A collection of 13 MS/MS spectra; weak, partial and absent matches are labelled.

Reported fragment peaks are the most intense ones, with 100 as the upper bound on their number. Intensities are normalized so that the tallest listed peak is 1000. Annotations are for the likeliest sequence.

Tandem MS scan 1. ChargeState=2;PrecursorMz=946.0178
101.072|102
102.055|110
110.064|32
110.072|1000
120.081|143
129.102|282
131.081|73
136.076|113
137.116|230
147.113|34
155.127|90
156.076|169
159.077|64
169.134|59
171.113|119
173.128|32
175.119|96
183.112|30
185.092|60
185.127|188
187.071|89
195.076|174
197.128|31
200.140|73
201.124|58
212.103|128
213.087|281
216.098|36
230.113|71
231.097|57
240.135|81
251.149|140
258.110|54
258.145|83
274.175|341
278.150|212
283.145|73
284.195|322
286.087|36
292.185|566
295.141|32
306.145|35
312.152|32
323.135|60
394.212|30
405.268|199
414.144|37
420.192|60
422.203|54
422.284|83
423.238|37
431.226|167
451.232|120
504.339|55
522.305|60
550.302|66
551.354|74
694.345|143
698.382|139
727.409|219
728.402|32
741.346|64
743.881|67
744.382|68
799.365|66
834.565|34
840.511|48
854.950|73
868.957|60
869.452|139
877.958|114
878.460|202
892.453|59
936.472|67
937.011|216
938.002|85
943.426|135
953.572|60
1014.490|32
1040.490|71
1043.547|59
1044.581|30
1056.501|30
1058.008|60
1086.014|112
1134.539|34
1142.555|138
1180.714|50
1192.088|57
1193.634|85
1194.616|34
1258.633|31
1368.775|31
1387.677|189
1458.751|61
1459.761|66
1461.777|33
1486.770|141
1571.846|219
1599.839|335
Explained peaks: y1 = 155.127, y2 = 292.185, y3 = 405.268, y4 = 504.339, y10 = 1193.634, b3 = 431.226, b6 = 698.382, b9 = 1043.547, b11 = 1258.633, b12 = 1387.677, b12^2 = 694.345, b13 = 1486.770, b13^2 = 743.881, b14 = 1599.839, b15^2 = 868.957, y1-H2O = 137.116, y2-H2O = 274.175, b8-H2O = 878.460, a13 = 1458.751, a14 = 1571.846, p-H2O^2 = 937.011, immonium Q = 101.072, immonium E = 102.055, immonium H = 110.072, immonium F = 120.081, immonium Y = 136.076, b13^2 13C = 744.382, a13 13C = 1459.761
Candidates, best first:
#1 YTR(+10.01)PGLPTFSQEVLHK(+8.01) | 99%
Source protein: Zinc finger protein 512 (ZNF512, Q96ME7) | Location: 380-395 | Protein's organism: Homo sapiens | Precursor neutral mass: 1890.021 Da

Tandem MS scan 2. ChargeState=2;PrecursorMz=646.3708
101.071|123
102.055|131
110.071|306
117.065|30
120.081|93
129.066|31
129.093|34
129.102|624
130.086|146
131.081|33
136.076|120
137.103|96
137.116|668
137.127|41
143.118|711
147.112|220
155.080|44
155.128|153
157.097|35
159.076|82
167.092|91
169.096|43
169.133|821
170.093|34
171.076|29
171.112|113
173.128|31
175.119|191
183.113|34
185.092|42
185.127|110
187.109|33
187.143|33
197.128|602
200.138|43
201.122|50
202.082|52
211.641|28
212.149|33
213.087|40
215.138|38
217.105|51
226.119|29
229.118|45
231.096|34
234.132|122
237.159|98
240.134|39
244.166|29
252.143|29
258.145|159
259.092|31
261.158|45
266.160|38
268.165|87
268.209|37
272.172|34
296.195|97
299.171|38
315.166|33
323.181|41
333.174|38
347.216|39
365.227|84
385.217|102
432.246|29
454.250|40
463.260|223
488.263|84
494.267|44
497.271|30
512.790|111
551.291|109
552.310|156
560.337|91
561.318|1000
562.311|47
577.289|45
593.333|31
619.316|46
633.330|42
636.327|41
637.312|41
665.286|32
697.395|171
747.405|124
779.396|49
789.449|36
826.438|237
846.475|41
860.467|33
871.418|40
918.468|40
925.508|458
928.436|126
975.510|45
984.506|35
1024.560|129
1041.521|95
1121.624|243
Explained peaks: y1 = 147.112, y2 = 333.174, y3 = 432.246, y4 = 560.337, y5 = 697.395, y6 = 826.438, y7 = 925.508, y7^2 = 463.260, y8^2 = 512.790, y9 = 1121.624, y9^2 = 561.318, b2 = 171.112, b3 = 268.165, y1-H2O = 129.102, y1-NH3 = 130.086, y2-H2O = 315.166, y7-H2O^2 = 454.250, y9-H2O^2 = 552.310, a2 = 143.118, int. PVV = 296.195, int. HKV = 365.227, int. VEHK = 494.267, int. HKVE(+57.02) = 551.291, immonium E = 102.055, immonium H = 110.071
Candidates, best first:
#1 GIPVVEHKVE(+57.02)K | 90%
Precursor neutral mass: 1290.727 Da

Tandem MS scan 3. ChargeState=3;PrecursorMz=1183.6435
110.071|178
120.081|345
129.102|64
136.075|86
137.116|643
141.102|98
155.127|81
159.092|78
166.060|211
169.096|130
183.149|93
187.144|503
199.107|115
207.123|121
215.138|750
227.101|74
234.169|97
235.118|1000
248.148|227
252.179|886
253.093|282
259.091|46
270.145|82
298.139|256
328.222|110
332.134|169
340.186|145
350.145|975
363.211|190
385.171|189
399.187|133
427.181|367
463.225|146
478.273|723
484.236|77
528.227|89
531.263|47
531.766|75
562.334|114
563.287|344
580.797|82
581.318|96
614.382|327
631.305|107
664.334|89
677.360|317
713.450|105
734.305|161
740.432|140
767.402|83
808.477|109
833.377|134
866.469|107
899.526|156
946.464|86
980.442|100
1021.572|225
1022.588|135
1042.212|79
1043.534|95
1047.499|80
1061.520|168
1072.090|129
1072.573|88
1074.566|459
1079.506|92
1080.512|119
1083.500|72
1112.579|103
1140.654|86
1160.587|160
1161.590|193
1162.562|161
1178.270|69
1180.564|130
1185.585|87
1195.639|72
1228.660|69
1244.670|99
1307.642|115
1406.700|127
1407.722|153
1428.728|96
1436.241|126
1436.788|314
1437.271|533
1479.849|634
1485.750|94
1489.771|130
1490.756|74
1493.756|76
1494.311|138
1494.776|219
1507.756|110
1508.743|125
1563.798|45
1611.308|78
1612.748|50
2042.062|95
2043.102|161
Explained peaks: y1 = 155.127, y2 = 252.179, y4 = 478.273, y5 = 614.382, y6 = 713.450, y7 = 899.526, y9 = 1140.654, y12 = 1479.849, y12^2 = 740.432, y13^2 = 808.477, y17^2 = 1021.572, y18^2 = 1072.090, y25^2 = 1436.788, y26^2 = 1494.311, y28^3 = 1074.566, b2 = 215.138, b3 = 328.222, b5 = 562.334, b6 = 677.360, b10 = 1061.520, b10^2 = 531.263, b11 = 1160.587, b11^2 = 580.797, b12 = 1307.642, b14 = 1507.756, y1-H2O = 137.116, y2-H2O = 234.169, y3-H2O = 363.211, b14-H2O = 1489.771, a2 = 187.144, int. PTA = 270.145, int. PAE = 298.139, int. PIE = 340.186, int. PHD = 350.145, int. DPTA = 385.171, int. TPAE = 399.187, int. PAEE = 427.181, int. LPHD = 463.225, int. PTADV = 484.236, int. PAEEK(+8.01) = 563.287, int. PTADVF = 631.305, int. PIEIQW = 767.402, immonium H = 110.071, immonium F = 120.081, immonium W = 159.092, b11 13C = 1161.590
Candidates, best first:
#1 TLLPHDPTADVFVTPAEEK(+8.01)PIEIQWVK(+8.01)PEPK(+8.01) | 99%
Source protein: Ribosome biogenesis protein BRX1 homolog (BRIX1, Q8TDN6) | Location: 296-326 | Protein's organism: Homo sapiens | Precursor neutral mass: 3547.909 Da

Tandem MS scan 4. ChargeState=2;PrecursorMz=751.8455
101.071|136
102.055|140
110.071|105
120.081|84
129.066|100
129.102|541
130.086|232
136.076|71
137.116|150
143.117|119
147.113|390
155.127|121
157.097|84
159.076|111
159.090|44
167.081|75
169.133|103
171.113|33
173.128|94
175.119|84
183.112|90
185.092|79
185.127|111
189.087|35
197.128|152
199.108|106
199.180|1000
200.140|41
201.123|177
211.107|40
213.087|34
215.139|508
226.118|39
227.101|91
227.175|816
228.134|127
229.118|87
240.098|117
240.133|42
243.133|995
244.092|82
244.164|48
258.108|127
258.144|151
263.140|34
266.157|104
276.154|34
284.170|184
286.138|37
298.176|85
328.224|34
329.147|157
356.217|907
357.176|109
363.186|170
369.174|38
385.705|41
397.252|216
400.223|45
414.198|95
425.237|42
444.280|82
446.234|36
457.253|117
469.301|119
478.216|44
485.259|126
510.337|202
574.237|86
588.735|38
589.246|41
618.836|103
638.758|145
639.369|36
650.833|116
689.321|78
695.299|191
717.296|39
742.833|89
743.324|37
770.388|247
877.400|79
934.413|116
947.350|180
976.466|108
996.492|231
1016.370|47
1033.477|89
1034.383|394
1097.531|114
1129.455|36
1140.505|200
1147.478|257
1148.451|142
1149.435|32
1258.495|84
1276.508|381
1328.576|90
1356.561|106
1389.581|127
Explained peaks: y1 = 147.113, y2 = 276.154, y3 = 363.186, y4 = 478.216, y9 = 947.350, y10 = 1034.383, y11 = 1147.478, y11^2 = 574.237, y12 = 1276.508, y12^2 = 638.758, y13 = 1389.581, y13^2 = 695.299, b2 = 227.175, b3 = 356.217, b4 = 469.301, b11 = 1140.505, b13 = 1356.561, y1-H2O = 129.102, y1-NH3 = 130.086, y2-H2O = 258.144, y10-H2O = 1016.370, y11-H2O = 1129.455, y12-H2O = 1258.495, a2 = 199.180, a3 = 328.224, a13 = 1328.576, p-H2O^2 = 742.833, p-NH3^2 = 743.324, int. LS-CO = 173.128, int. LS-H2O = 183.112, int. LS = 201.123, int. LE-CO = 215.139, int. LE = 243.133, immonium E = 102.055
Candidates, best first:
#1 ILELSGSSSEDSEK with a sodium ion in place of a proton (+21.982 Da) (unlocalised) | 90%
Source protein: DNA-dependent protein kinase catalytic subunit (PRKDC, P78527) | Location: 3359-3372 | Protein's organism: Homo sapiens | Precursor neutral mass: 1501.676 Da

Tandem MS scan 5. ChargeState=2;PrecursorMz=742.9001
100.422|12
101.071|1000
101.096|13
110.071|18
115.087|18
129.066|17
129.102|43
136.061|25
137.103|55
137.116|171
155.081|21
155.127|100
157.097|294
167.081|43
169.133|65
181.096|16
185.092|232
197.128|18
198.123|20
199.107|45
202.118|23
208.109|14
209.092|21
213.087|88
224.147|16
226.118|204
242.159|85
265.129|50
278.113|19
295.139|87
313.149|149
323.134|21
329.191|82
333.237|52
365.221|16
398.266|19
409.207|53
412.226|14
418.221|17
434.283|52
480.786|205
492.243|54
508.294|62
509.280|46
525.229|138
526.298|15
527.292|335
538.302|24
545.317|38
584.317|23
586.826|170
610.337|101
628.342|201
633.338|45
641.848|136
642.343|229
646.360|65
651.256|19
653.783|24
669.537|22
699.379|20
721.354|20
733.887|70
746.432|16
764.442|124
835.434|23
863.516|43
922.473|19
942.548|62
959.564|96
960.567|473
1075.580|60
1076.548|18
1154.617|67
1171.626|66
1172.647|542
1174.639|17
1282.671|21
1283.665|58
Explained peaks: y1 = 155.127, y2 = 242.159, y3 = 329.191, y5 = 527.292, y6 = 628.342, y7 = 764.442, y8 = 863.516, y9 = 960.567, y9^2 = 480.786, y10 = 1075.580, y10^2 = 538.302, y11 = 1172.647, y11^2 = 586.826, y13^2 = 699.379, b2 = 185.092, b3 = 313.149, b5 = 525.229, b7 = 721.354, y1-H2O = 137.116, y2-H2O = 224.147, y4-H2O = 412.226, y5-H2O = 509.280, y7-H2O = 746.432, y9-H2O = 942.548, y12-NH3 = 1283.665, y12-H2O^2 = 641.848, y12-NH3^2 = 642.343, b2-H2O = 167.081, b3-H2O = 295.139, a2 = 157.097, p-H2O^2 = 733.887, int. PV-CO = 169.133, int. TP-H2O = 181.096, int. PV = 197.128, int. PQ-CO = 198.123, int. TP = 199.107, int. PD = 213.087, int. PQ = 226.118, int. PVK(+8.01) = 333.237, int. PDPV = 409.207, int. PVK(+8.01)T = 434.283, int. PDPVK(+8.01) = 545.317, int. PDPVK(+8.01)T = 646.360, immonium Q = 101.071
Candidates, best first:
#1 SPQPDPVK(+8.01)TPTSSK(+8.01) | 99%
Source protein: Proliferation marker protein Ki-67 (MKI67, P46013) | Location: 1983-1996 | Protein's organism: Homo sapiens | Precursor neutral mass: 1483.786 Da

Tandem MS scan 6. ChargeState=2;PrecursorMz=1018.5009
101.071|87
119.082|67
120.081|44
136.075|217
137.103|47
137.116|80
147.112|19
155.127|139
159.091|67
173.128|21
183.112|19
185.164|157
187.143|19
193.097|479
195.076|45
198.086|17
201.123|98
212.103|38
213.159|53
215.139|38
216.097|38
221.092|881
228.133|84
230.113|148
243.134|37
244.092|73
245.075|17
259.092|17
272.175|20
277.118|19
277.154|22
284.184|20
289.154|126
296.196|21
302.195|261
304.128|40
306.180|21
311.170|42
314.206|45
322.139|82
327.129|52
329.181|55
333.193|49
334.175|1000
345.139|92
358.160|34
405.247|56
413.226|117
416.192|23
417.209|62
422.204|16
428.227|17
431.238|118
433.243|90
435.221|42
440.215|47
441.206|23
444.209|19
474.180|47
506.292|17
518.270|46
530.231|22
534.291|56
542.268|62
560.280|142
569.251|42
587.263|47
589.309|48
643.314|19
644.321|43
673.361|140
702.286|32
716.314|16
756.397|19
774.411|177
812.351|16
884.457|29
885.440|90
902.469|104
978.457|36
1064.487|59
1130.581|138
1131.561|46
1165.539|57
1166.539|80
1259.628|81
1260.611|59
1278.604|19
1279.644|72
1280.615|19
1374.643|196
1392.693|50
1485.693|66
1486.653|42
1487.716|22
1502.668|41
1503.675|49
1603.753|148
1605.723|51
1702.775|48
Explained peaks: y1 = 155.127, y2 = 302.195, y3 = 431.238, y4 = 560.280, y5 = 673.361, y6 = 774.411, y7 = 902.469, y9 = 1130.581, y10 = 1259.628, y11 = 1374.643, y13 = 1603.753, b2 = 221.092, b3 = 334.175, b4 = 433.243, b5 = 534.291, y1-H2O = 137.116, y2-H2O = 284.184, y3-H2O = 413.226, y4-H2O = 542.268, y6-H2O = 756.397, y7-H2O = 884.457, y7-NH3 = 885.440, y12-NH3 = 1485.693, a2 = 193.097, a3 = 306.180, a4 = 405.247, a5 = 506.292, int. VT-CO = 173.128, int. VT-H2O = 183.112, int. LV-CO = 185.164, int. TL-CO = 187.143, int. VT = 201.123, int. TQ-H2O = 212.103, int. LV = 213.159, int. TL = 215.139, int. QD-CO = 216.097, int. TQ = 230.113, int. EL = 243.134, int. QD = 244.092, int. DE = 245.075, int. EE = 259.092, int. EF = 277.118, int. YL = 277.154, int. LVT-H2O = 296.196, int. VTQ-H2O = 311.170, int. LVT = 314.206, int. TQD-H2O = 327.129, int. VTQ = 329.181, int. TQD = 345.139, int. DEL = 358.160, int. VTQD = 444.209, int. TQDE = 474.180, immonium Q = 101.071, immonium F = 120.081, immonium Y = 136.075
Candidates, best first:
#1 GYLVTQDELDQTLEEFK(+8.01) | 99%
Source protein: DNA-directed RNA polymerases I, II, and III subunit RPABC1 (POLR2E, P19388) | Location: 25-41 | Protein's organism: Homo sapiens | Precursor neutral mass: 2034.987 Da

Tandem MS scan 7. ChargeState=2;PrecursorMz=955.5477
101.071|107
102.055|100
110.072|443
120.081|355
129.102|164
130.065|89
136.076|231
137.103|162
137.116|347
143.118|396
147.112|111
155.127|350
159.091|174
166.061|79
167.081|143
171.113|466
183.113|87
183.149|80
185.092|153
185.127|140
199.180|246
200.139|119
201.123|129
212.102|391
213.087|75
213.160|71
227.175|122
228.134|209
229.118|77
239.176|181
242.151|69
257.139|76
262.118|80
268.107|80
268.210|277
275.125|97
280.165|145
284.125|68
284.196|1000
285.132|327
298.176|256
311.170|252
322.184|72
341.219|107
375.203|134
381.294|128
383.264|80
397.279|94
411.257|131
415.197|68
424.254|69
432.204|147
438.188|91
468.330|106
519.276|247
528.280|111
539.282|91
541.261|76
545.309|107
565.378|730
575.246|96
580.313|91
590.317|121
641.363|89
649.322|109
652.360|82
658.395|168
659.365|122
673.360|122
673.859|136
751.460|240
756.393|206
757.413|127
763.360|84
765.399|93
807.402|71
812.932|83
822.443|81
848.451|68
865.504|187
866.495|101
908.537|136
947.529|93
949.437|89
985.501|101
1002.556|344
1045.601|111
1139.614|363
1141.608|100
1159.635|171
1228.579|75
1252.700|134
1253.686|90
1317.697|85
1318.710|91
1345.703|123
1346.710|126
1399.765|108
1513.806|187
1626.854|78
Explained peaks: y1 = 155.127, y2 = 268.210, y3 = 381.294, y4 = 468.330, y5 = 565.378, y6 = 751.460, y7 = 865.504, y8 = 1002.556, y9 = 1139.614, y10 = 1252.700, y11 = 1399.765, y12 = 1513.806, y12^2 = 757.413, b2 = 171.113, b3 = 284.196, b4 = 397.279, b6 = 658.395, b8 = 908.537, b9 = 1045.601, b10 = 1159.635, b10^2 = 580.313, b11 = 1345.703, b11^2 = 673.360, b13^2 = 765.399, y1-H2O = 137.116, b6-NH3 = 641.363, b10-H2O = 1141.608, b13-H2O^2 = 756.393, b14-H2O^2 = 812.932, a2 = 143.118, int. PS-H2O = 167.081, int. SL-H2O = 183.113, int. PS = 185.092, int. LL-CO = 199.180, int. IN-CO = 200.139, int. SL = 201.123, int. LL = 227.175, int. IN = 228.134, int. NF = 262.118, int. HH = 275.125, int. PSL-H2O = 280.165, int. PSL = 298.176, int. LIN = 341.219, int. INF = 375.203, int. PSLL = 411.257, int. HNW = 438.188, int. HHNW = 575.246, immonium H = 110.072, immonium F = 120.081, immonium W = 159.091, b11^2 13C = 673.859, b11 13C = 1346.710
Candidates, best first:
#1 GLLINFIHHNWPSLLK(+8.01) | 99%
Source protein: DNA topoisomerase 2-beta (TOP2B, Q02880) | Location: 572-587 | Protein's organism: Homo sapiens | Precursor neutral mass: 1909.081 Da

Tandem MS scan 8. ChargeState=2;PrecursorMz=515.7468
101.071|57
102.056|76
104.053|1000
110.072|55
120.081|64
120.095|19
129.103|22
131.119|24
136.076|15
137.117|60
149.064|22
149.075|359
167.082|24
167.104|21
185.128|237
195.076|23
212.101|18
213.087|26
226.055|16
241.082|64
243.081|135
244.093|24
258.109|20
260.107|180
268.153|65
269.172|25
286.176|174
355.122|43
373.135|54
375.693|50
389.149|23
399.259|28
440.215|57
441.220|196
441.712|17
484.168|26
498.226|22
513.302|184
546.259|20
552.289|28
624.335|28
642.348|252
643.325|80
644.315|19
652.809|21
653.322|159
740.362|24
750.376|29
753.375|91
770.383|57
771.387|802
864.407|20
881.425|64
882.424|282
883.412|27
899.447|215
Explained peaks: y1 = 185.128, y2 = 286.176, y3 = 399.259, y4 = 513.302, y5 = 642.348, y6 = 771.387, y7 = 899.447, b2 = 260.107, b3 = 389.149, y5-H2O = 624.335, y6-H2O = 753.375, y7-NH3 = 882.424, y7-H2O^2 = 441.220, y7-NH3^2 = 441.712, b2-NH3 = 243.081, int. EN = 244.093, int. QE = 258.109, int. EEN = 373.135, immonium Q = 101.071, immonium E = 102.056, immonium M = 104.053
Candidates, best first:
#1 MQEENITR(+10.01) | 99%
Source protein: DNA-directed RNA polymerases I, II, and III subunit RPABC1 (POLR2E, P19388) | Location: 94-101 | Protein's organism: Homo sapiens | Precursor neutral mass: 1029.479 Da

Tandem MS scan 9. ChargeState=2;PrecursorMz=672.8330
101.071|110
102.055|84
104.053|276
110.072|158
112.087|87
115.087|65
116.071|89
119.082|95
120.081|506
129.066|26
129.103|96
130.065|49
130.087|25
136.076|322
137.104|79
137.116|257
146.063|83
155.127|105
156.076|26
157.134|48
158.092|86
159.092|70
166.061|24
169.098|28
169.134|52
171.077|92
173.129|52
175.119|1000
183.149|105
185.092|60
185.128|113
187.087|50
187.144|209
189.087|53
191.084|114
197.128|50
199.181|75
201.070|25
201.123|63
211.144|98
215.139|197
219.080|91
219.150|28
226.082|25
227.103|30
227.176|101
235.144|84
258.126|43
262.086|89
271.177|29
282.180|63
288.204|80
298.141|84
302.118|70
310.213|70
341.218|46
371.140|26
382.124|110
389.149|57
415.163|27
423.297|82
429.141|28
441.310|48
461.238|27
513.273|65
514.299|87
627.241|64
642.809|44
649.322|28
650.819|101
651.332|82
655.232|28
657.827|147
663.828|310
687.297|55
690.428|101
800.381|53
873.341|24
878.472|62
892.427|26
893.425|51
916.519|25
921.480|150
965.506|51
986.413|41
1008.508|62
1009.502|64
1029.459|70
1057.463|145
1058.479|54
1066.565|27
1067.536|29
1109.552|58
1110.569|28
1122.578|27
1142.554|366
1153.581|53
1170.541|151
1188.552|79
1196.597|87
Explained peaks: nothing assigned
Candidates, best first: no confident match
Precursor neutral mass: 1343.651 Da

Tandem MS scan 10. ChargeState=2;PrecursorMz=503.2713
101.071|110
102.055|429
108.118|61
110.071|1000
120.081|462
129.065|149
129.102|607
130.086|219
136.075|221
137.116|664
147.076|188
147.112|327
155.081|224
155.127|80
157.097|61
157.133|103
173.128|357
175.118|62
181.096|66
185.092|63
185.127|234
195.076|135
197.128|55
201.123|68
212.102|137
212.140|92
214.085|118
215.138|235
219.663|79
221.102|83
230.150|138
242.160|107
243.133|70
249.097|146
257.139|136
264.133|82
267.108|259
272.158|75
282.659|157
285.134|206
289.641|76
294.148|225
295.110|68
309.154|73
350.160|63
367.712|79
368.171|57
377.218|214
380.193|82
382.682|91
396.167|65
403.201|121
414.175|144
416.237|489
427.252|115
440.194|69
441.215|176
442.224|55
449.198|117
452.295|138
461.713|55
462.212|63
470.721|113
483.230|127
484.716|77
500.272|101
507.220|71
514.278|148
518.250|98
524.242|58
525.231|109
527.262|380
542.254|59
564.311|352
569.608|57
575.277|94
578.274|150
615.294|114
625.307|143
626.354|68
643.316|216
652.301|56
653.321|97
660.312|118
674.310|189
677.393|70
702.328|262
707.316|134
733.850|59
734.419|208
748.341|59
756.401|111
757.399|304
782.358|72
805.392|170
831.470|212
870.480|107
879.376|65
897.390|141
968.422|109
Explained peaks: y1 = 185.127, y3 = 427.252, y4 = 564.311, y4^2 = 282.659, y5 = 677.393, y6 = 734.419, y6^2 = 367.712, y7 = 831.470, y7^2 = 416.237, b5 = 442.224, a2 = 147.076, int. HLE = 380.193, immonium E = 102.055, immonium H = 110.071
Candidates, best first:
#1 SSPGIHLER(+10.01) | 99%
Source protein: Mediator of DNA damage checkpoint protein 1 (MDC1, Q14676) | Location: 504-512 | Protein's organism: Homo sapiens | Precursor neutral mass: 1004.528 Da

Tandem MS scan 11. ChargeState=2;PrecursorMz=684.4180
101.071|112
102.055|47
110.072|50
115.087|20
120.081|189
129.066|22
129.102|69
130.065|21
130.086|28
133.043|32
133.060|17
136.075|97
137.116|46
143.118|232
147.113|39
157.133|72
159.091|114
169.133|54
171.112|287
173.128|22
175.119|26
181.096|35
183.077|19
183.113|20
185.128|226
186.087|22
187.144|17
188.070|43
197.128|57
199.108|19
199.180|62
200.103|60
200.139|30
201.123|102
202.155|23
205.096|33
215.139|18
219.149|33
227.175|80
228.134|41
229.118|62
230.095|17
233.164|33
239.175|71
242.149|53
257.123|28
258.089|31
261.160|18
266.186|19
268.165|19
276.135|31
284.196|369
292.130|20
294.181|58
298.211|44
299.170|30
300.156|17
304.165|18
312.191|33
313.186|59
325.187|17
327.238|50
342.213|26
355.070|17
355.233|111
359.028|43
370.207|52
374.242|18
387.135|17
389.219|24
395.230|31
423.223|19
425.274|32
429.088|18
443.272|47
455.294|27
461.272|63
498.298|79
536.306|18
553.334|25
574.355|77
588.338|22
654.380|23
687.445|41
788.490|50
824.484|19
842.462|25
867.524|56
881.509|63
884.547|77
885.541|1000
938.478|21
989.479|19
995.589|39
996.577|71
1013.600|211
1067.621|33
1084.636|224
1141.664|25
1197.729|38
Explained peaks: y1 = 185.128, y2 = 284.196, y5 = 553.334, y6 = 654.380, y8 = 824.484, y9 = 881.509, y11 = 1141.664, b2 = 227.175, b3 = 374.242, b11 = 1084.636, y2-H2O = 266.186, y5-NH3 = 536.306, a2 = 199.180, int. IGG = 228.134, immonium F = 120.081
Candidates, best first:
#1 ILFIGGITAPTVR(+10.01) | 80%
#2 something else | 20%
Precursor neutral mass: 1366.821 Da

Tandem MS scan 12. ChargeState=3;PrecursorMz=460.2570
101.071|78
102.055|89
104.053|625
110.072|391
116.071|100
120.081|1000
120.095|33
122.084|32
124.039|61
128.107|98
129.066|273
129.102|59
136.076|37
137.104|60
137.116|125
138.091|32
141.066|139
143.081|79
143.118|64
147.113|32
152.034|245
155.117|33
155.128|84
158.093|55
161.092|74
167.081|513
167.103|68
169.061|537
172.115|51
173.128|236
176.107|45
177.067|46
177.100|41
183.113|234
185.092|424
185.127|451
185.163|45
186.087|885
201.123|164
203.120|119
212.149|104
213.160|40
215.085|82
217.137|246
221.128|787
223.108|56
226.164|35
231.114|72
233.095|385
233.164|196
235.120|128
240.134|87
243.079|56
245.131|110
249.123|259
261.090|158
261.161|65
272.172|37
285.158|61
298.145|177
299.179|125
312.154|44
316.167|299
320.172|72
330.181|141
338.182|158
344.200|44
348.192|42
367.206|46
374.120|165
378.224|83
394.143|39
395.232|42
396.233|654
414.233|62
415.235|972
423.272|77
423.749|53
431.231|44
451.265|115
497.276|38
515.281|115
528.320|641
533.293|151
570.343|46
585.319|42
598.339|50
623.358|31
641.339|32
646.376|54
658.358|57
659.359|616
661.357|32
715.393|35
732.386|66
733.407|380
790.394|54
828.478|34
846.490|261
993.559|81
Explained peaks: y1 = 155.128, y2 = 212.149, y3 = 299.179, y4 = 396.233, y5 = 533.293, y6 = 646.376, y7 = 733.407, y7^2 = 367.206, y8 = 846.490, y8^2 = 423.749, y9 = 993.559, b2 = 186.087, b3 = 285.158, y1-H2O = 137.116, y4-H2O = 378.224, y5-H2O = 515.281, y7-H2O = 715.393, y8-H2O = 828.478, y8-NH3^2 = 415.235, b2-NH3 = 169.061, a2 = 158.093, int. SIH-H2O = 320.172, int. VTF-H2O = 330.181, int. SIH = 338.182, int. VTF = 348.192, int. LSIH = 451.265, immonium Q = 101.071, immonium H = 110.072, immonium F = 120.081
Candidates, best first:
#1 GQVTFLSIHPSGK(+8.01) | 99%
Source protein: p21-activated protein kinase-interacting protein 1 (PAK1IP1, Q9NWT1) | Location: 124-136 | Protein's organism: Homo sapiens | Precursor neutral mass: 1377.749 Da

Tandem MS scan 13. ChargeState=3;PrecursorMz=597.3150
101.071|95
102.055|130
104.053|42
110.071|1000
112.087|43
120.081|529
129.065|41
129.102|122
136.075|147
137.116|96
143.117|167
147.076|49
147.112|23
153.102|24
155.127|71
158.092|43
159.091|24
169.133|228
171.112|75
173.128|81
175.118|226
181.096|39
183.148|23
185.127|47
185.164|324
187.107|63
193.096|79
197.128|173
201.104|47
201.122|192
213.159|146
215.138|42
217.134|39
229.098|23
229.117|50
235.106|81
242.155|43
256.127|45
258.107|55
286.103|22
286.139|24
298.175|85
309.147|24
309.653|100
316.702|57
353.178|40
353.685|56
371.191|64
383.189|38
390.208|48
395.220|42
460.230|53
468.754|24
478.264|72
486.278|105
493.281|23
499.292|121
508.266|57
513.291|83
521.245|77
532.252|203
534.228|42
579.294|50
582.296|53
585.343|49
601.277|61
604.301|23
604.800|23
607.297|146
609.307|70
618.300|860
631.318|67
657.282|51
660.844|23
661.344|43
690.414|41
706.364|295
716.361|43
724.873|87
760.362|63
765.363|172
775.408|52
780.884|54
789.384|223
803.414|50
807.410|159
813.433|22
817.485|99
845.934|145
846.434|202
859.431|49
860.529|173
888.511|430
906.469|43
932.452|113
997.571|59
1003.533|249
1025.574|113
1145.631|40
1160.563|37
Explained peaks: nothing assigned
Candidates, best first: none found
Precursor neutral mass: 1788.923 Da

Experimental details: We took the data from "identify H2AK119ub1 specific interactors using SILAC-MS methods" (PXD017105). Sample origin: Homo sapiens. Sample details: strain: HEK293T; material: nuclear extract pull-down; extract: mononucleosome pull-down, in-gel digest; bait: H2AK119ub1 mononucleosome and unmodified H2A mononucleosome mixed. Protease: trypsin. Instrument: Q Exactive (fragmentation by HCD).